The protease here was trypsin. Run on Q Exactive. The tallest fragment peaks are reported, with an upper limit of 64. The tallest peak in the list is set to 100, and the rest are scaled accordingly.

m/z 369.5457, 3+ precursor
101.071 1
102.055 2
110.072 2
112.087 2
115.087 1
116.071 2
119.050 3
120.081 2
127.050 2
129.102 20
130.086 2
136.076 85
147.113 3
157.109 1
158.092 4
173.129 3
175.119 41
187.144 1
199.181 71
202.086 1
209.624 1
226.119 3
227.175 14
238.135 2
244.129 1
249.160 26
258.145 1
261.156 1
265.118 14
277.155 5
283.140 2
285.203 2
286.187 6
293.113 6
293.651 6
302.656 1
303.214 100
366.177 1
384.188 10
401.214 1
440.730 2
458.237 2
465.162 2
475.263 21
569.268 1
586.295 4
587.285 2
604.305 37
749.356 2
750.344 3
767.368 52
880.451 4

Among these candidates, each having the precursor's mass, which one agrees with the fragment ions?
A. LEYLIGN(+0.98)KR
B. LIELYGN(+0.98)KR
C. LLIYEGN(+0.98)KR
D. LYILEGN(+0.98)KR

C fits best.

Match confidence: 99%
Ion assignments: immonium E at 102.055 | immonium R-NH3 at 112.087 | immonium Y at 136.076 | y1-H2O at 157.109 | y1-NH3 at 158.092 | y1 at 175.119 | a2 at 199.181 | y3 2+ at 209.624 | b2 at 227.175 | y4 2+ at 238.135 | N(+0.98)K internal at 244.129 | IY-CO internal at 249.160 | YE-CO internal at 265.118 | IY internal at 277.155 | y2-H2O at 285.203 | y2-NH3 at 286.187 | YE internal at 293.113 | y5-H2O 2+ at 293.651 | y5 2+ at 302.656 | y2 at 303.214 | y6 2+ at 384.188 | y3-NH3 at 401.214 | y7 2+ at 440.730 | y4-NH3 at 458.237 | YEGN(+0.98) internal at 465.162 | y4 at 475.263 | y5-H2O at 586.295 | y5 at 604.305 | y6-H2O at 749.356 | y6-NH3 at 750.344 | y6 at 767.368 | y7 at 880.451